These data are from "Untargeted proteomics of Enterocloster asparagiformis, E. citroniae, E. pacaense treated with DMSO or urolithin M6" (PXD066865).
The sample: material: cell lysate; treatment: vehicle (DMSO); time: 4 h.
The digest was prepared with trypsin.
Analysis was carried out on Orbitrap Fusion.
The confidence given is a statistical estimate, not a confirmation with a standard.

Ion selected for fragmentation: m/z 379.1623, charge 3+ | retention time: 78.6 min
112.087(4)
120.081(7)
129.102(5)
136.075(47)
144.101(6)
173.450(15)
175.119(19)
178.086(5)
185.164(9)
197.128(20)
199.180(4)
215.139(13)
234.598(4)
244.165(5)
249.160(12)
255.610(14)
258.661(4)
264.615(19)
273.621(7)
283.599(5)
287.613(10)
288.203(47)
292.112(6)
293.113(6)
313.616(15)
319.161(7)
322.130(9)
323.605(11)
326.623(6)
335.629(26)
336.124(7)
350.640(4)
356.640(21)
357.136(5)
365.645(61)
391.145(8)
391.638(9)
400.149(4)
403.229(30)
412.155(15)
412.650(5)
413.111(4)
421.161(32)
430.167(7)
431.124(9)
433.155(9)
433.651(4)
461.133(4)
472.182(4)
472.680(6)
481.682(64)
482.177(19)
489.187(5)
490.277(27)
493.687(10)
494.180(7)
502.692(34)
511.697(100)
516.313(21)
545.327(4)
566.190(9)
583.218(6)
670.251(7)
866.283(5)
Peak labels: y1+ (175.119), y4+ (490.277), y5++ (322.130), y6++ (365.645), y7++ (430.167), y8++ (511.697), y5-NH3++ (313.616), y6-H2O++ (356.640), y6-NH3++ (357.136), y7-H2O++ (421.161), y8-H2O++ (502.692), a2+ (249.160), internal YE (293.113), imm R-NH3 (112.087), imm F (120.081), imm Y (136.075)
Best match: IYESDPFAR, carrying a calcium ion in place of two protons (+37.947 Da) at an undetermined site, probability 90%
Precursor neutral mass: 1134.465 Da